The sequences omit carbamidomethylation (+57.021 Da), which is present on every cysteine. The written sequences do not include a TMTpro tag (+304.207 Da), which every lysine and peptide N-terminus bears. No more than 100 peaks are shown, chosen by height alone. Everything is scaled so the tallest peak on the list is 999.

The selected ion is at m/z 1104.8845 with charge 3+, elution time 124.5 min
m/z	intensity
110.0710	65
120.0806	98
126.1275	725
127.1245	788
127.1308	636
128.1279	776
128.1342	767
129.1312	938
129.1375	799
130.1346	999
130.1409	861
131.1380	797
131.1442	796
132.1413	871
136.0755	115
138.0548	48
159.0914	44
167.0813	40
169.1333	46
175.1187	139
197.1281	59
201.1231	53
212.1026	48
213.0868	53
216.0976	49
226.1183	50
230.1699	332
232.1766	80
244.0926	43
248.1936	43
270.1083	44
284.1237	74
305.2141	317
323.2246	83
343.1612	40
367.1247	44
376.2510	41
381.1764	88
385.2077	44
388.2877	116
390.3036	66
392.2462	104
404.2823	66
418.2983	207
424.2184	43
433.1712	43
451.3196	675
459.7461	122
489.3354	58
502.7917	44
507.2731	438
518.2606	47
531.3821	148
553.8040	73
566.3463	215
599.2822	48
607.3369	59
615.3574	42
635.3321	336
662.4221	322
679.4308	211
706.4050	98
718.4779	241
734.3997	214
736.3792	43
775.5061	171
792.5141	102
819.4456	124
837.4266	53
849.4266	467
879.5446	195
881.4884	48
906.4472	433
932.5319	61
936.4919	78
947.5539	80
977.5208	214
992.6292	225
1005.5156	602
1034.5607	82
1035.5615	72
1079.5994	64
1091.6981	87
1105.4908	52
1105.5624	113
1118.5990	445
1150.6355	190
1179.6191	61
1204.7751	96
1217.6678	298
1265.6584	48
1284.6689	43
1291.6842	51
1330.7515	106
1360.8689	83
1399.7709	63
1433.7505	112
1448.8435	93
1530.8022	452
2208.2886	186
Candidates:
#1 IIMIGDGATDMEACPPADAFIGFGGNVIR, almost certain, 99%
Mods: only the fixed ones | Theoretical neutral mass: 3311.6313 Da | Cleavages seen: 15 of 28 | Protein: Phosphoserine phosphatase (Psph, Q99LS3) | Taxon: Mus musculus | Precursor neutral mass: 3311.632 Da
Fragment assignments: 120.08 [imm F], 126.13 [reporter], 127.12 [reporter], 127.13 [reporter], 128.13 [reporter], 128.13 [reporter], 129.13 [reporter], 129.14 [reporter], 130.13 [reporter], 130.14 [reporter], 131.14 [reporter], 131.14 [reporter], 132.14 [reporter], 175.12 [y1], 305.21 [tag ion], 390.30 [a1], 418.30 [b1], 531.38 [b2], 615.36 [y6], 662.42 [b3], 775.51 [b4], 819.45 [y8], 932.53 [y9], 947.55 [b6], 1079.60 [y10], 1150.64 [y11], 1265.66 [y12], 1291.68 [b10], 1433.75 [y14], 1530.80 [y15]

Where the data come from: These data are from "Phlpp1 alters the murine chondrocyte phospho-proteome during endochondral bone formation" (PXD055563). Species sampled: Mus musculus. The sample: material: chondrocytes; extract: total protein (unenriched); fraction: 08. Enzymatic digestion was performed using trypsin. Acquisition instrument: Orbitrap Fusion Lumos.